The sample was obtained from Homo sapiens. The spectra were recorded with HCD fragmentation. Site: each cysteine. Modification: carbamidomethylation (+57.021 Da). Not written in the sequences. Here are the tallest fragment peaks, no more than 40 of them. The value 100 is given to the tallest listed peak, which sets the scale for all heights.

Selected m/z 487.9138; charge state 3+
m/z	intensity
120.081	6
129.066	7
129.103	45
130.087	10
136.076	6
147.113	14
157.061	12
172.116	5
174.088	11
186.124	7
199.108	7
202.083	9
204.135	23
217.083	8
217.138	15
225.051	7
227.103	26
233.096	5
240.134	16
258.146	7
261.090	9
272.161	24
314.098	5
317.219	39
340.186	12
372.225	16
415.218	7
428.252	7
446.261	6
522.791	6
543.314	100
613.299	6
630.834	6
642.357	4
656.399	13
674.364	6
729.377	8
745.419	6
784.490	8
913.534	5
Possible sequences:
#1 NSSEMEKIPEIGK (prob. 0.99)
Chemical formula: C61H104N16O23S
Calculated mass: 1460.7181 Da
Share of listed intensity explained: 78%
Backbone bonds with an ion: 10 of 12
Order not shown by the fragments: N1-S2, S3-E4
Matched peaks: 129.103 y1-H2O+ | 130.087 y1-NH3+ | 147.113 y1+ | 174.088 a2+ | 186.124 y2-H2O+ | 199.108 int PE-CO | 202.083 b2+ | 204.135 y2+ | 217.083 int SE | 227.103 int PE | 233.096 int EM-CO | 240.134 int EK-H2O | 258.146 int EK | 261.090 int EM | 272.161 y5++ | 317.219 y3+ | 340.186 int IPE | 428.252 y4-H2O+ | 446.261 y4+ | 522.791 y9++ | 543.314 y5+ | 630.834 y11++ | 656.399 y6+ | 784.490 y7+ | 913.534 y8+